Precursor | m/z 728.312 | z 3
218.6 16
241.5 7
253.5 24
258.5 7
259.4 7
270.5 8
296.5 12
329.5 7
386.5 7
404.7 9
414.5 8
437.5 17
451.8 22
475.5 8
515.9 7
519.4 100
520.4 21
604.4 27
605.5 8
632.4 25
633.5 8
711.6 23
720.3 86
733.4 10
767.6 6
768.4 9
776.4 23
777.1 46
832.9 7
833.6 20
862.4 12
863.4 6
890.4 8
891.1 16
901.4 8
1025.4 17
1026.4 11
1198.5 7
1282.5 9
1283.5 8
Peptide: HDC(triox)DLLREQYEEEQEAK
Estimated probability: 90%
Mods: trioxidation on C3; Formula: C88H135N25O38S; Monoisotopic mass: 2181.9121 Da; Matched intensity: 60%; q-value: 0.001; Neutral mass: 2181.914 Da
Marked peaks:
218.6 16 none
241.5 7 none
253.5 24 none
258.5 7 none
259.4 7 none
270.5 8 none
296.5 12 none
329.5 7 none
386.5 7 none
404.7 9 none
414.5 8 none
437.5 17 none
451.8 22 none
475.5 8 y4
515.9 7 b8^2+
519.4 100 b4
520.4 21 b4 13C
604.4 27 y5
605.5 8 y5 13C
632.4 25 b5
633.5 8 b5 13C
711.6 23 none
720.3 86 y11^2+
733.4 10 y6
767.6 6 y12-H2O^2+
768.4 9 none
776.4 23 y12^2+
777.1 46 none
832.9 7 y13^2+
833.6 20 none
862.4 12 y7
863.4 6 y7 13C
890.4 8 y14^2+
891.1 16 none
901.4 8 b7
1025.4 17 y8
1026.4 11 y8 13C
1198.5 7 none
1282.5 9 y10
1283.5 8 y10 13C

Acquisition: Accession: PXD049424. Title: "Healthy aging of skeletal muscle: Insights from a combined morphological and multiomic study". This sample is of Homo sapiens origin. Experimental condition: material: skeletal muscle biopsy; clinical group: healthy (no neuromuscular disorder); extract: whole tissue protein lysate, tryptic digest. The digestion used trypsin. The peptide ions were fragmented by HCD; the mass spectrometer was Orbitrap Fusion Lumos. Expect fragment mass errors of up to 0.5 m/z.